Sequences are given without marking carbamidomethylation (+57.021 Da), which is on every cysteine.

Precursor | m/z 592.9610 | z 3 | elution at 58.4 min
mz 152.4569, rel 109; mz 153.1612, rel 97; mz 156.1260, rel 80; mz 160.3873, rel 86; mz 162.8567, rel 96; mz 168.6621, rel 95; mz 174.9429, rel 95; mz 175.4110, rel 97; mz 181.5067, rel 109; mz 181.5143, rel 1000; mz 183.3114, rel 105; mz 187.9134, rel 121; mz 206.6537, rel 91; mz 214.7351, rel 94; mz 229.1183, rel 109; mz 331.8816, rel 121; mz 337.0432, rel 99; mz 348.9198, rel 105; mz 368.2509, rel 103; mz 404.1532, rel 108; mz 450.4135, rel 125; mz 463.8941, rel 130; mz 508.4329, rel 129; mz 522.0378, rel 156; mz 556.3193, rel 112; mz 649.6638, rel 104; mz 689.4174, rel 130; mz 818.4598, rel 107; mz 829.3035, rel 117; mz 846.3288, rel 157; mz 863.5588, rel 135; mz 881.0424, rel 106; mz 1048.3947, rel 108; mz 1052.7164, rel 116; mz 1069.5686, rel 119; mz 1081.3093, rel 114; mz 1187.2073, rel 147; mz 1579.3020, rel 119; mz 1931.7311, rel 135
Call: VELCDDNLEQTLTVK 0.90
Formula: C74H125N19O29S
Calculated mass: 1775.8611 Da
Backbone bonds with an ion: 4 of 14
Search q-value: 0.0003
Source protein: glucose-6-phosphate 1-epimerase (CHLRE_07g347100v5, A8ITZ0)
Location: 115-129
Neutral mass: 1775.861 Da
Identified fragments: 689.4174 -> y6, 818.4598 -> y7, 229.1183 -> b2, 846.3288 -> b7, 829.3035 -> b7-NH3

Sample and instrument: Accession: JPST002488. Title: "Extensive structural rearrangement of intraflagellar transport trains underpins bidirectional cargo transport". Source species: Chlamydomonas reinhardtii. Sample details: strain: CC-4422 (dhc1b-3, mt+); genotype: dhc1b-3 temperature-sensitive dynein-2 heavy chain mutant; material: cilia; treatment: 34 °C for 10 hours, in situ DSSO cross-linking; medium: Tris-acetate-phosphate (TAP); extract: DSSO cross-linked peptides, size exclusion chromatography fraction; fraction: SEC B12. Digested with trypsin. The measurements were made on Orbitrap Eclipse.